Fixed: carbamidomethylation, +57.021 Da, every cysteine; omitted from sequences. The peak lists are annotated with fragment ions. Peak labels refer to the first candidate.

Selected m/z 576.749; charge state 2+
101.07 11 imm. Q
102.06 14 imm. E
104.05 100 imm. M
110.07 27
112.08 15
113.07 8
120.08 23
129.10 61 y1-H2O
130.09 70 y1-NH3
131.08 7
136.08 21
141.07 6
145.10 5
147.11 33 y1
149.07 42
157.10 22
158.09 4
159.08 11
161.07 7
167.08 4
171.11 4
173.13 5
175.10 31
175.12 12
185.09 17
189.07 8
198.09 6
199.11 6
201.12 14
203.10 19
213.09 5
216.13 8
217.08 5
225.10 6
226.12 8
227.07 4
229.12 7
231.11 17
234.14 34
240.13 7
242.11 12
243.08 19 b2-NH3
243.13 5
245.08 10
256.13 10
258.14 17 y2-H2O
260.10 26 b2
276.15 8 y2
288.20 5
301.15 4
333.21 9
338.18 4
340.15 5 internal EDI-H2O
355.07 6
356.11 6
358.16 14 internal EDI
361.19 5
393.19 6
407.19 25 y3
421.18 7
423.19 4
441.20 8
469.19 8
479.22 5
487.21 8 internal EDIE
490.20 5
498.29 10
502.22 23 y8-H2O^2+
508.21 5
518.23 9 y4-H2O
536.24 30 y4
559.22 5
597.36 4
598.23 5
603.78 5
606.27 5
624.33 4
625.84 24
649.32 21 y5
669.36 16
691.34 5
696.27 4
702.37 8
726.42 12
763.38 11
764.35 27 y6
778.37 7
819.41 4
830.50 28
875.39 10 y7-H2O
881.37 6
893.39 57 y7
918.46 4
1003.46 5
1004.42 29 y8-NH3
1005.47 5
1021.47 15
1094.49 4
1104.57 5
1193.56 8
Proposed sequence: MQEDIEMT[Formyl]K
Reliability: 90%
Formula: C46H77N11O19S2
Calculated mass: 1151.4839 Da
Explained intensity: 45%
Bond coverage: 7 of 8
Precursor neutral mass: 1151.483 Da
Residues whose order the peaks leave open: M1-Q2

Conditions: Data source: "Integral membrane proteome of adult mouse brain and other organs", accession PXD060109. The biological material was derived from Mus musculus. Sample details: genotype: wild type; material: forebrain; extract: integral membrane fraction (carbonate-extracted); time: adult. Peptides were generated by digestion with trypsin.